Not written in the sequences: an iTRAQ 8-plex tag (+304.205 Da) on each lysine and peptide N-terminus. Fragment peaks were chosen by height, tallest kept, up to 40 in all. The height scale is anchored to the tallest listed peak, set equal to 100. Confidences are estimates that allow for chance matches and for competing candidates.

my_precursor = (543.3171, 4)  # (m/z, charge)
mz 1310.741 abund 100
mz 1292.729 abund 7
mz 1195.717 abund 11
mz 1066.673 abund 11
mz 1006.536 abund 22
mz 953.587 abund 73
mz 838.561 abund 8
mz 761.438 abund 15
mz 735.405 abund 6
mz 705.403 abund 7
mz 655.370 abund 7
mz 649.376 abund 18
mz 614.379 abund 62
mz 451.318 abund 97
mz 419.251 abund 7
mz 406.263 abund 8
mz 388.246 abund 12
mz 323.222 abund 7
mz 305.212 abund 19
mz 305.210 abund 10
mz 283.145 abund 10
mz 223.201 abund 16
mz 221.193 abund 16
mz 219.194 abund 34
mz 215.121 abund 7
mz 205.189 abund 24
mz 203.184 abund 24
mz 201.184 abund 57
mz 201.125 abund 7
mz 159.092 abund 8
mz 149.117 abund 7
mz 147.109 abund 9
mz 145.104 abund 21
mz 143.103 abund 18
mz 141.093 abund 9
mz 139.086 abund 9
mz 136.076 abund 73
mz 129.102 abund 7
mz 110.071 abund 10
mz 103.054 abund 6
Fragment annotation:
ion	m/z
immonium Y	136.076
cleaved tag	305.212
b_1	406.263
y_1	451.318
y_2	614.379
b_7++	705.403
b_2	838.561
b_3	953.587
b_4	1066.673
b_5	1195.717
b_6-H2O	1292.729
b_6	1310.741
Proposed sequence: TKDIEDVFYK - 99%
PTMs: only the fixed ones
Formula: C79[13C]21H160N21[15N]3O28
Monoisotopic mass: 2169.2449 Da
Explained intensity: 54%
Bond coverage: 9 of 9
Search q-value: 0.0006
Taxon: Felis catus
Neutral mass: 2169.239 Da
Order not shown by the fragments: none

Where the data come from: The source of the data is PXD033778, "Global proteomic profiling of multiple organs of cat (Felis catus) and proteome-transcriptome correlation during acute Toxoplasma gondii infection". The sample was taken from Felis catus. Experimental condition: time: 7 days post-infection. Protease: trypsin. Spectra were acquired on TripleTOF 5600.